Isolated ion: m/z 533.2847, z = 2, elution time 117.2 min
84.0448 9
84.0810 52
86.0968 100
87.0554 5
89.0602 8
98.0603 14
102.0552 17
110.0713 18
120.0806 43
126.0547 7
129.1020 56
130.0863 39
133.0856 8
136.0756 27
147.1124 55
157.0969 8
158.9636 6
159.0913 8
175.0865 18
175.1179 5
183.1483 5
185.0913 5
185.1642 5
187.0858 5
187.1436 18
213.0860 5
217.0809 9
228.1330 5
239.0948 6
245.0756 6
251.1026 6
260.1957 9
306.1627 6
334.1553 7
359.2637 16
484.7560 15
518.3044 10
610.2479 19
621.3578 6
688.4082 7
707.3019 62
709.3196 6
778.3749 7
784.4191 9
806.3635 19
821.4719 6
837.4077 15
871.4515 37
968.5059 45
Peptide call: PPSYFDVLK (0.99)
Modified residues: none
Formula: C52H76N10O14
Calculated mass: 1064.5542 Da
Precursor mass error: +0.6 ppm
Share of listed intensity explained: 73%
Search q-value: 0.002
Protein: Arrestin-related trafficking adapter 6 (ALY1, P36117)
Protein positions: 683-691
Species: Saccharomyces cerevisiae
Specificity: one end was not made by the enzyme
Interpreted peaks:
K-NH3 immonium 84.0810
L/I immonium 86.0968
F immonium 120.0806
y1-H2O 129.1020
y1-NH3 130.0863
Y immonium 136.0756
y1 147.1124
internal PS-CO 157.0969
internal PS 185.0913
internal SY 251.1026
y2 260.1957
y3 359.2637
y8^2 484.7560
internal PSYFD 610.2479
y5 621.3578
b6 707.3019
internal PSYFDV 709.3196
a7 778.3749
y6 784.4191
b7 806.3635
y7 871.4515
y8 968.5059

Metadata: This one is from Saccharomyces cerevisiae. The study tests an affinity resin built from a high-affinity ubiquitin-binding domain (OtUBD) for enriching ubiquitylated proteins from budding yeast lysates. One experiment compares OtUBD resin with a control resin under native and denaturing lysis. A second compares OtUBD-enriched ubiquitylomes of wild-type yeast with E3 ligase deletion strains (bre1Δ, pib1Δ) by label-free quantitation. Enzyme used for proteolysis: trypsin. The spectra were recorded on Q Exactive.